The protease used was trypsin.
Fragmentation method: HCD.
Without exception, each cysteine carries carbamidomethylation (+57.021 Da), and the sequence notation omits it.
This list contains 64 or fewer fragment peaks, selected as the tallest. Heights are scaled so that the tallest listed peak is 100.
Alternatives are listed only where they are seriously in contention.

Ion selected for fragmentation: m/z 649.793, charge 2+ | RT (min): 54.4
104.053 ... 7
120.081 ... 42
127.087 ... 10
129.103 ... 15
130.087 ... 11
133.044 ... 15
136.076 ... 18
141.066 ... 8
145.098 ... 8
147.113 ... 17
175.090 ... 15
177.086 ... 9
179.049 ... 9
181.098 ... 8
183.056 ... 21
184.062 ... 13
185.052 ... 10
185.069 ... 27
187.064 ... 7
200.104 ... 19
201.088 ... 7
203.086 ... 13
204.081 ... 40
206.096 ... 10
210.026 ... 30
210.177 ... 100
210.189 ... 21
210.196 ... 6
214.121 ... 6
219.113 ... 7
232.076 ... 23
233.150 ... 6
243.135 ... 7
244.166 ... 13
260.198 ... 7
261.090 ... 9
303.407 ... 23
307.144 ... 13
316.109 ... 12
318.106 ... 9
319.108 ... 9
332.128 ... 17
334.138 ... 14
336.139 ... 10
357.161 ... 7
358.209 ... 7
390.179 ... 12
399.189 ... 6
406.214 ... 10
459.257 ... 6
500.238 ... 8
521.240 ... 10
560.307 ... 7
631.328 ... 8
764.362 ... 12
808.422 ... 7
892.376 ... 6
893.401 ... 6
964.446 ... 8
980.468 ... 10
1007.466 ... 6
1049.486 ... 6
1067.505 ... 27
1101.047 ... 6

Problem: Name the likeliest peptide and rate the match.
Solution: CASGDTFTTNPK (99%)

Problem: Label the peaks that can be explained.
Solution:
m/z 120.08: imm(F)
m/z 129.10: y1-18
m/z 130.09: y1-17
m/z 133.04: a1
m/z 147.11: y1
m/z 204.08: a2
m/z 232.08: b2
m/z 244.17: y2
m/z 319.11: b3
m/z 358.21: y3
m/z 459.26: y4
m/z 560.31: y5
m/z 808.42: y7
m/z 980.47: y9
m/z 1049.49: y10-18
m/z 1067.51: y10

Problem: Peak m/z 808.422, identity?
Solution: Ion y7 is the peak at m/z 808.422: the last 7 residues (TFTTNPK), charge 1+.

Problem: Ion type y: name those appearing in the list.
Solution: y1, y2, y3, y4, y5, y7, y9 and y10.